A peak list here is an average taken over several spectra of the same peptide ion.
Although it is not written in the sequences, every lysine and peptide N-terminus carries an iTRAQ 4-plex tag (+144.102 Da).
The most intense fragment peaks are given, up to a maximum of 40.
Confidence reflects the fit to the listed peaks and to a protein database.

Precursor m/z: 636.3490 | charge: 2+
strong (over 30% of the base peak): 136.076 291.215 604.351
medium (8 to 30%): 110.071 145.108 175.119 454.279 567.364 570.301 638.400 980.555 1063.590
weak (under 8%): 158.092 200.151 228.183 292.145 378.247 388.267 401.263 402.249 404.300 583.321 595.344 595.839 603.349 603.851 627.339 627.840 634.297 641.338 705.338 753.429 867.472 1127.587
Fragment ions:
136.076 → immonium Y
145.108 → tag ion
291.215 → y1
292.145 → b1
454.279 → y2
567.364 → y3
570.301 → b4-CH4SO
604.351 → parent-CH4SO²⁺
627.339 → parent-H2O²⁺
627.840 → parent-NH3²⁺
634.297 → b4
638.400 → y4
641.338 → b5-CH4SO
705.338 → b5
753.429 → y5
867.472 → y6
980.555 → y7
First choice: M(+15.99)LNDALYK (confidence 99%)
Mods: oxidation on M1 | Monoisotopic mass: 1270.6835 Da | Share of listed intensity explained: 78% | Backbone bonds with an ion: 7 of 7

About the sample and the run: The sample originates from Plasmodium falciparum. Ions fragmented via HCD.